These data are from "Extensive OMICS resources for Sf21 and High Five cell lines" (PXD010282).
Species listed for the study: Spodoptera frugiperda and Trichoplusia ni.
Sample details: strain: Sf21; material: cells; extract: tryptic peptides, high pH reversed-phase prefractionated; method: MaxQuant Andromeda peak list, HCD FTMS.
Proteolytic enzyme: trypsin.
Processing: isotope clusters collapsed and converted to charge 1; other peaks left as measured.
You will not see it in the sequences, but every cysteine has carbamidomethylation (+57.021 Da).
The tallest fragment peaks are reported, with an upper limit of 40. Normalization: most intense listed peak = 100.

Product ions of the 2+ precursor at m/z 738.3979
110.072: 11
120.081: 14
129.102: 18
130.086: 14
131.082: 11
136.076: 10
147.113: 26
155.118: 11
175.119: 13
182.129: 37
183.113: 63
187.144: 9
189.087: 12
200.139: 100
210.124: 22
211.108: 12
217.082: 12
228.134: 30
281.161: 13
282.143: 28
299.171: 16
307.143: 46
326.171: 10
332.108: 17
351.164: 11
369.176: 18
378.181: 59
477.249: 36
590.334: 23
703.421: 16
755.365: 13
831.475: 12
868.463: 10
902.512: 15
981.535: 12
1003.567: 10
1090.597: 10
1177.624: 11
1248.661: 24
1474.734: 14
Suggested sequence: QVASSTAQLLVACK
Estimated confidence: firm, 99%
Modified residues: only the fixed ones | Calculated mass: 1474.7814 Da | Precursor mass error: -0.1 ppm | Intensity explained: 70% | Bond coverage: 12 of 13 | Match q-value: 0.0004 | Precursor neutral mass: 1474.781 Da
Peak assignments:
110.072: 11 (?)
120.081: 14 (?)
129.102: 18 (y1-H2O)
130.086: 14 (y1-NH3)
131.082: 11 (?)
136.076: 10 (?)
147.113: 26 (y1)
155.118: 11 (?)
175.119: 13 (?)
182.129: 37 (?)
183.113: 63 (?)
187.144: 9 (?)
189.087: 12 (int(ST))
200.139: 100 (a2)
210.124: 22 (b2-H2O)
211.108: 12 (b2-NH3)
217.082: 12 (?)
228.134: 30 (b2)
281.161: 13 (b3-H2O)
282.143: 28 (b3-NH3)
299.171: 16 (b3)
307.143: 46 (y2)
326.171: 10 (?)
332.108: 17 (?)
351.164: 11 (?)
369.176: 18 (b4-NH3)
378.181: 59 (y3)
477.249: 36 (y4)
590.334: 23 (y5)
703.421: 16 (y6)
755.365: 13 (b8-H2O)
831.475: 12 (y7)
868.463: 10 (?)
902.512: 15 (y8)
981.535: 12 (b10-H2O)
1003.567: 10 (y9)
1090.597: 10 (y10)
1177.624: 11 (y11)
1248.661: 24 (y12)
1474.734: 14 (?)